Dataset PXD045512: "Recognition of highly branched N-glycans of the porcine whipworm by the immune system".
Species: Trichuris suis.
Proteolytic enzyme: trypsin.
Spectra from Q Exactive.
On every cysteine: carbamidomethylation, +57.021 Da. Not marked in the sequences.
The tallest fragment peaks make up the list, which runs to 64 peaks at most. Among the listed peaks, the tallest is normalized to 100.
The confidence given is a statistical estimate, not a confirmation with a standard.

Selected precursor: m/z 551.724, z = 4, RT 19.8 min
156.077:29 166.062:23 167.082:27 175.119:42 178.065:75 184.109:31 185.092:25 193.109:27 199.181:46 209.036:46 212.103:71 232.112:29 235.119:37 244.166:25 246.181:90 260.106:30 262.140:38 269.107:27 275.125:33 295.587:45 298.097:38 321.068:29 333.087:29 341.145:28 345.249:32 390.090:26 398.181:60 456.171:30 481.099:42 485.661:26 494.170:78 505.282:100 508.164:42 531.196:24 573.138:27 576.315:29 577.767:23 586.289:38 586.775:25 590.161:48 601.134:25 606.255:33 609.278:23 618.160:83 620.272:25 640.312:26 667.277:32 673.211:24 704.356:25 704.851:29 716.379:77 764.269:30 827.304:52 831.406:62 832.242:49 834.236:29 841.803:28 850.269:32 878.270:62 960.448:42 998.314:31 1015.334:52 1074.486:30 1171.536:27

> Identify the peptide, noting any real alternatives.
CCCHPYHPNEDGTACVVK (prob. 99%)

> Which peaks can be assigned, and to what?
246.18  y2
321.07  b2
341.15  PNE internal
345.25  y3
398.18  HPY internal
456.17  PNED internal
481.10  b3
505.28  y4
508.16  b7(2+)
576.32  y5
586.78  y11-NH3(2+)
590.16  a4
609.28  PYHPN internal
618.16  b4
716.38  y7-H2O
764.27  b12(2+)
831.41  y8-H2O
841.80  b14-NH3(2+)
878.27  b6
960.45  y9-H2O
1015.33  b7
1074.49  y10-H2O
1171.54  y11-H2O

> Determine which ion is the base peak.
The peak at m/z 505.282 comes from y4, that is, the last 4 residues (CVVK), charge 1+.

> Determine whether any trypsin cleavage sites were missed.
No.